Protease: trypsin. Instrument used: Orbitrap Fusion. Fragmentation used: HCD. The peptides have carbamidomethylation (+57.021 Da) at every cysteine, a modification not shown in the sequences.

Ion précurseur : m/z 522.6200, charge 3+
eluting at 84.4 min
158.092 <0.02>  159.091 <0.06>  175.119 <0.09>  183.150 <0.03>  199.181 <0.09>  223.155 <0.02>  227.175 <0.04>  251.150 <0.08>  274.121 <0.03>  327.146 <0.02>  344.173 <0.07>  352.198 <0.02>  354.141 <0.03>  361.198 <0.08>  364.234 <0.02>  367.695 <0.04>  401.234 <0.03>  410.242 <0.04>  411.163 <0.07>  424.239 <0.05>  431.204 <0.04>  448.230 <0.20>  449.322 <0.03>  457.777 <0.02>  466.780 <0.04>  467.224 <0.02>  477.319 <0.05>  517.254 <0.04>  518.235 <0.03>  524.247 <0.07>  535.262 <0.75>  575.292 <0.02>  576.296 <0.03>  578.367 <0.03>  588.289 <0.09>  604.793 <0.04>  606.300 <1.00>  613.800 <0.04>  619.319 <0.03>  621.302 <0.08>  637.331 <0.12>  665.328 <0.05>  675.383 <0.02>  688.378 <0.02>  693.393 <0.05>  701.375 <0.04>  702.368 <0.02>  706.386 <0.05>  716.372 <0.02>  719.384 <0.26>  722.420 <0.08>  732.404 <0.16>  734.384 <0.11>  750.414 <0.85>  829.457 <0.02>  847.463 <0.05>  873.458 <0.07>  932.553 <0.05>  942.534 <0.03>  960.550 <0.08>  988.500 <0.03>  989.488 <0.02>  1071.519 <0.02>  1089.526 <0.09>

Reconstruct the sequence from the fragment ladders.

The 3+ precursor ion, m/z 522.6200, has neutral mass 1564.838 Da.

y series, reading in from the C-terminus, initial value water plus a proton (19.018):
y1 175.119: +156.101 = R
y2 361.198: +186.079 = W
y3 448.230: +87.032 = S
y4 535.262: +87.032 = S
y5 606.300: +71.038 = A
y6 719.384: +113.084 = L/I
y8 873.458: +154.074 = possibly G + P
y10 1089.526: +216.068 = possibly D + T, or E + S
From the last y ion to the intact peptide (MH+): 476.32 = a gap (residues unknown)

With a proton (1.007) as the starting point, the b ladder from the N-terminus reads:
b2 227.175: +226.168 = perhaps L/I + L/I
b4 477.319: +250.144 = possibly H + L/I
b5 578.367: +101.048 = T
b6 693.393: +115.026 = D
b7 750.414: +57.021 = G
b8 847.463: +97.049 = P
b9 960.550: +113.087 = L/I

That gives {226.168}{250.144}TDGPLASSWR; these steps do not settle the rest. L stands for leucine or isoleucine, which have the same mass.

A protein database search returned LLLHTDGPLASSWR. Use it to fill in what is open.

LL weighs 226.168, for the gap of 226.168.
LH weighs 250.143, for the gap of 250.144.
The peptide's calculated mass is 1564.836 Da.

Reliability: 0.99
Explained peaks: y1-NH3 158.092, immonium W 159.091, y1 175.119, a2 199.181, int. LH-CO 223.155, b2 227.175, int. LH 251.150, int. SW 274.121, y2-NH3 344.173, int. LHT 352.198, int. HTD 354.141, y2 361.198, int. LLH 364.234, int. HTDG 411.163, b8^2 424.239, y3-NH3 431.204, y3 448.230, a4 449.322, int. LHTD 467.224, b4 477.319, y4-H2O 517.254, y4-NH3 518.235, y4 535.262, b5 578.367, y5-H2O 588.289, y11-H2O^2 604.793, y5 606.300, y11^2 613.800, b6-H2O 675.383, b6 693.393, y6-H2O 701.375, y6 719.384, a7 722.420, b7-H2O 732.404, b7 750.414, b8-H2O 829.457, b8 847.463, y8 873.458, a9 932.553, b9-H2O 942.534, b9 960.550, y10-H2O 1071.519, y10 1089.526